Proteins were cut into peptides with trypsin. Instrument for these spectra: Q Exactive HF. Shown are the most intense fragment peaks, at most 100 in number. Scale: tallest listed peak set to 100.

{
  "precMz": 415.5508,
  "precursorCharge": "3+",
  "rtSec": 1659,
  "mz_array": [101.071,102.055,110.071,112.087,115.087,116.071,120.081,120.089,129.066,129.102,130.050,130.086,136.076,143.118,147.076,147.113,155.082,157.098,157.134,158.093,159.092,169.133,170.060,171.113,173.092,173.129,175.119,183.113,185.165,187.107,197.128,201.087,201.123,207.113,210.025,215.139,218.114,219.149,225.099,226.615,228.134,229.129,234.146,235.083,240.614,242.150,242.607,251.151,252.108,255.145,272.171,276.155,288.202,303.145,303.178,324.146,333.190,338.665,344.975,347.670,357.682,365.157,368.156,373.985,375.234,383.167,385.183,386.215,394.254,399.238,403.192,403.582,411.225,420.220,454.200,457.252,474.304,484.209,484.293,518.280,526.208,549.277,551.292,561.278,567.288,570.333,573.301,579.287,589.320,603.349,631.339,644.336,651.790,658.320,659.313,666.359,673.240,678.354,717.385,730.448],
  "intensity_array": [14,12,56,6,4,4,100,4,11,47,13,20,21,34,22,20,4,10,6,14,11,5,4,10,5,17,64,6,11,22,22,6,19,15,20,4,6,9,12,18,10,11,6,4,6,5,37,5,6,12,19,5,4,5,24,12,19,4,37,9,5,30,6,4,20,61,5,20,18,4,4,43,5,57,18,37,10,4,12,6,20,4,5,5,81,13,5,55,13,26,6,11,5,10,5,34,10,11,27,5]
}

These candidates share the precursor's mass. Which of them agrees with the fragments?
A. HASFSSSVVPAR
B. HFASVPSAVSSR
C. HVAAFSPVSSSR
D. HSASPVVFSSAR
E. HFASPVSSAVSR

D, namely HSASPVVFSSAR. b and y ions matched to peaks: 1 for A, 1 for B, 1 for C, 10 for D and 1 for E.

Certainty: very strong
Labelled peaks: y1 (175.119); y3 (333.190); y4 (420.220); y5 (567.288); y6 (666.359); b2 (225.099); b4 (383.167); b5++ (240.614); b6 (579.287); b7 (678.354); y1-NH3 (158.093); y2-NH3 (229.129); y4-NH3 (403.192); y5-H2O (549.277); b4-H2O (365.157); b6-H2O (561.278); a6 (551.292); immonium H (110.071); immonium R-NH3 (112.087); immonium F (120.081)
Apparently also in the isolation window: HWSDM[Oxidation]LANPR, charge 3, m/z 414.86; its peaks: y2 (272.171); b2 (324.146); y3 (386.215); y4 (457.252); b4 (526.208); y5 (570.333); b5 (673.240)